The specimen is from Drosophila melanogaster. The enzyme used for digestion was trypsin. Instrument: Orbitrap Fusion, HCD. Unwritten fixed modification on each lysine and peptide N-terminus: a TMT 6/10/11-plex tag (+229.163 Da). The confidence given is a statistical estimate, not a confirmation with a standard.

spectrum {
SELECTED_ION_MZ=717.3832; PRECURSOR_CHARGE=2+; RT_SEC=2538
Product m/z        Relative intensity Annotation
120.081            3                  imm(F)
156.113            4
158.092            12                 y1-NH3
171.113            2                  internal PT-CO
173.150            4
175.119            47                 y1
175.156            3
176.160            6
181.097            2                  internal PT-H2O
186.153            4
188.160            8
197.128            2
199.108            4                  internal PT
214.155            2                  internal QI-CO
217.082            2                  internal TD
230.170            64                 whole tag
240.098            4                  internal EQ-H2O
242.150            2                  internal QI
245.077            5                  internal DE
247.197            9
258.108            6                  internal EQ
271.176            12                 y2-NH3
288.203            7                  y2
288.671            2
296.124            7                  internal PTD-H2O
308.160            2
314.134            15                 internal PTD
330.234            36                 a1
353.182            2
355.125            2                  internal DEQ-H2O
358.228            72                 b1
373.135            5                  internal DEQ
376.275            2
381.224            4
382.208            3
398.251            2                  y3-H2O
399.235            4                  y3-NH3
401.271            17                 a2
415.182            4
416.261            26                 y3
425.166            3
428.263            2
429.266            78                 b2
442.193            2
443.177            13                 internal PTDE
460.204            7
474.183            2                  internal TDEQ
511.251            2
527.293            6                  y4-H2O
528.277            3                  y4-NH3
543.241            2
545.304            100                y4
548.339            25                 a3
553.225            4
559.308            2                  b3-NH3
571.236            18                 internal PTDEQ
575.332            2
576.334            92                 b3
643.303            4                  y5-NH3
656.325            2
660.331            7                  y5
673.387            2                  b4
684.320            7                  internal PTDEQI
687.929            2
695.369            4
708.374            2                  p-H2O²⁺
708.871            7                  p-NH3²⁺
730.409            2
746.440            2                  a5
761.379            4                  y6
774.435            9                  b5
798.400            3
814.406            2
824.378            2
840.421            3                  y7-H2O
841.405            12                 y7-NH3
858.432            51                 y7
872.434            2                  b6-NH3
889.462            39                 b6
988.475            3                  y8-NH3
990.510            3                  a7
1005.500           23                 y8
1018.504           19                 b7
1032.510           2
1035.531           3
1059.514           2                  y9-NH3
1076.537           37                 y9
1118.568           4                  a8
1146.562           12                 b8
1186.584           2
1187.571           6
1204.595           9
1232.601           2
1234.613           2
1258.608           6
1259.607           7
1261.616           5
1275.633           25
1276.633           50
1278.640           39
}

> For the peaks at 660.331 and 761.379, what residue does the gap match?
gap=101.048; residue=threonine (T); residue mass=101.048

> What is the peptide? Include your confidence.
QAFPTDEQIR
Reliability: 99%

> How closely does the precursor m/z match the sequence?
The calculated m/z equals 717.3829; accordingly, the error equals +0.4 ppm.

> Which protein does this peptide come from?
Protein DEK (Dek, Q8T0D3), residues 610 to 619 (other genes whose proteins hold it: 1).

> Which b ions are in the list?
b1, b2, b3, b4, b5, b6, b7 and b8.